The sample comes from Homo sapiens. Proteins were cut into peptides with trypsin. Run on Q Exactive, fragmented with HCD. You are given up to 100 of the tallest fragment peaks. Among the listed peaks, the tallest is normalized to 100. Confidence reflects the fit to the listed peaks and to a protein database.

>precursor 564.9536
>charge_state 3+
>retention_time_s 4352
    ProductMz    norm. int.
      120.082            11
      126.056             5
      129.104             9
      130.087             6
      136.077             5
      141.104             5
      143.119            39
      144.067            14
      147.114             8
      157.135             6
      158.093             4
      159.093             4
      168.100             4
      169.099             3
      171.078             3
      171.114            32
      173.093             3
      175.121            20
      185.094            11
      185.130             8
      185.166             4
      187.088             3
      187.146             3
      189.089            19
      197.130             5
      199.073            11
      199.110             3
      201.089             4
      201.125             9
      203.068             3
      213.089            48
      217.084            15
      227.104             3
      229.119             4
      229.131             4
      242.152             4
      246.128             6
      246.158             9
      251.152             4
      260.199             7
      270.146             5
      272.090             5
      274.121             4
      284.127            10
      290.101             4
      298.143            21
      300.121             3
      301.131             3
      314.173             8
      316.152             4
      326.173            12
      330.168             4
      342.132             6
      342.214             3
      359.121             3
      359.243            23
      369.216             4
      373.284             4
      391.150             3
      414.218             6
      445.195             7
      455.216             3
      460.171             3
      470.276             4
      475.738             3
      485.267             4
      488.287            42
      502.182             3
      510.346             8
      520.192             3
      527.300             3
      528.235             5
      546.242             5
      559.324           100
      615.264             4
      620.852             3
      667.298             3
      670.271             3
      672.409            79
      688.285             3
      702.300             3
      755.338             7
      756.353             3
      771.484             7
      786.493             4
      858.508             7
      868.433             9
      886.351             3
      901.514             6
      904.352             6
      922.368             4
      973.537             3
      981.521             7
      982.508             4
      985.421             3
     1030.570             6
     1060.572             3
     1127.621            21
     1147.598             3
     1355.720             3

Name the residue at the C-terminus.
It is arginine (R).

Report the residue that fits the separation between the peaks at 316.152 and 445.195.
Observed 129.043, residue mass 129.043, matched to glutamate (E).

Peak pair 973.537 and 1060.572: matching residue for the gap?
They sit 87.035 apart, and that matches serine (S) (residue mass 87.032).

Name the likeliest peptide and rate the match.
DTVETSSDSVIAEIAR
Confidence in the match: confident
Other contenders: none in contention

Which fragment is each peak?
IA-CO internal at 157.135 | y1-NH3+ at 158.093 | AE-CO internal at 173.093 | y1+ at 175.121 | IA internal at 185.130 | a2+ at 189.089 | b2-H2O+ at 199.073 | AE internal at 201.089 | TV internal at 201.125 | SD internal at 203.068 | b2+ at 217.084 | VE internal at 229.119 | y2-NH3+ at 229.131 | y2+ at 246.158 | SSD-H2O internal at 272.090 | SSD internal at 290.101 | b3-H2O+ at 298.143 | IAE internal at 314.173 | b3+ at 316.152 | TVE internal at 330.168 | y3-NH3+ at 342.214 | y3+ at 359.243 | TSSD internal at 391.150 | b4+ at 445.195 | y4-H2O+ at 470.276 | y4+ at 488.287 | b5-H2O+ at 528.235 | b5+ at 546.242 | y5+ at 559.324 | b6-H2O+ at 615.264 | y6+ at 672.409 | b7-H2O+ at 702.300 | y7+ at 771.484 | y8+ at 858.508 | b9-H2O+ at 904.352 | b9+ at 922.368 | y9+ at 973.537 | y10+ at 1060.572 | y11+ at 1147.598
Another precursor seems to contribute: GLAPDLPEDLYHLIK (3+, m/z 565.31): y1+ at 147.114 | b2+ at 171.114 | b3+ at 242.152 | y2+ at 260.199 | y3+ at 373.284 | y4+ at 510.346 | y6+ at 786.493 | y7+ at 901.514 | y8+ at 1030.570 | y9+ at 1127.621 | y11+ at 1355.720